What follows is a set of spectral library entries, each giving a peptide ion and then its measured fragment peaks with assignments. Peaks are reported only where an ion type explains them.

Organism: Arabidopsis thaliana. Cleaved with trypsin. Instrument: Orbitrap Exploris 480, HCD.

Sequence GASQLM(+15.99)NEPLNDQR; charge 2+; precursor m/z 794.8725
175.1184;22 [y1]
198.0864;14 [b3-H2O]
216.0977;35 [b3]
303.1766;59 [y2]
329.1817;9 [internal-SQL]
344.1536;8 [b4]
418.2000;9 [y3]
440.2123;11 [b5-NH3]
515.2260;17 [y4-NH3]
532.2424;18 [y4]
742.3821;100 [y6]
762.8739;13 [p-CH4SO^2+]
871.4255;23 [y7]
968.4403;8 [y8-NH3]
985.4688;34 [y8]
1068.5062;32 [y9-CH4SO]
1132.5032;27 [y9]
1245.5785;13 [y10]
ID confidence: very high, 99%